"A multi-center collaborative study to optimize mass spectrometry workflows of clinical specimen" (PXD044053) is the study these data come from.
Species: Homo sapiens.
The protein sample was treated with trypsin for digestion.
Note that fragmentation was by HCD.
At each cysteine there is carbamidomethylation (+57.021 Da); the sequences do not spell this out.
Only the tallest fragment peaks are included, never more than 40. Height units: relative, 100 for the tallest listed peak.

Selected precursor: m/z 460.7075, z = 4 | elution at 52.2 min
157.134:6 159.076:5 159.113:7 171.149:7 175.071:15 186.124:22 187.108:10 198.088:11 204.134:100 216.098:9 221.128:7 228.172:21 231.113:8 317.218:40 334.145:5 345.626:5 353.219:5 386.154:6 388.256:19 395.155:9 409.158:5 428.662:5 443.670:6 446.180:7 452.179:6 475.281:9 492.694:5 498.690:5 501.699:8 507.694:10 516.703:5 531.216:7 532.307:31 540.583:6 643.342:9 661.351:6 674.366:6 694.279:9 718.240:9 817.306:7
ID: DSGRDYVSQFEGSALGK plus an aluminium ion in place of three protons (+23.958 Da), site not determined (confidence 90%)
Source protein: Apolipoprotein A-I (APOA1, P02647) | Location: 48-64 | Species: Homo sapiens
Ion assignments: 159.076 internal SA, 159.113 y3(2+), 175.071 a2, 186.124 y2-H2O, 187.108 y2-NH3, 198.088 internal SQ-H2O, 204.134 y2, 216.098 internal SQ, 317.218 y3, 388.256 y4, 409.158 b7(2+), 443.670 b8-H2O(2+), 507.694 b9-H2O(2+), 516.703 b9(2+), 532.307 y6, 643.342 y7-H2O, 661.351 y7, 718.240 b6, 817.306 b7